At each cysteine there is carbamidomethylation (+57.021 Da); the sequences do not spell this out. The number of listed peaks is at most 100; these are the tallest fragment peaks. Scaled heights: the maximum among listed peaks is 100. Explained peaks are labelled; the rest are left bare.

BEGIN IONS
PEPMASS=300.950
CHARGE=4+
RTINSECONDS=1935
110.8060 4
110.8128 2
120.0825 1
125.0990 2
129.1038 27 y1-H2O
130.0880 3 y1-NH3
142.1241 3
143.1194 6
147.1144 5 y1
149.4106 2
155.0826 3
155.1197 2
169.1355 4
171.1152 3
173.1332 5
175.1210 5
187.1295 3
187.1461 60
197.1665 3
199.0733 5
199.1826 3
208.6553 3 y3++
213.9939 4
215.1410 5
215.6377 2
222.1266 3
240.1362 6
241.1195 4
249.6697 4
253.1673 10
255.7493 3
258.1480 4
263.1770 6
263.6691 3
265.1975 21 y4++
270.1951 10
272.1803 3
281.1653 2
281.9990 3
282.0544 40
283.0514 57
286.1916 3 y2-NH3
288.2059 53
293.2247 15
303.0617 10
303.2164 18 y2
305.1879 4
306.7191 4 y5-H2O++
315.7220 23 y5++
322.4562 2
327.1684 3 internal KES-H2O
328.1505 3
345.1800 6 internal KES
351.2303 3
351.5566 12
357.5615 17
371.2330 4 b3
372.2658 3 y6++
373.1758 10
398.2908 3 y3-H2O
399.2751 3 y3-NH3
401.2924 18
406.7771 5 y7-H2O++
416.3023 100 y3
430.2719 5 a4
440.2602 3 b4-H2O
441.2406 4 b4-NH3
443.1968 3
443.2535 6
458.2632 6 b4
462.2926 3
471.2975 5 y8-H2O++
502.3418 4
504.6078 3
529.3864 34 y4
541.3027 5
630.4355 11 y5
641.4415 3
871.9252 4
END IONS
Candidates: {"IKESLTLLRK": 0.99}
PTMs: none
Matched intensity: 40%

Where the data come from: Organism(s): Homo sapiens. The protease used was trypsin. The experiment used HCD for fragmentation.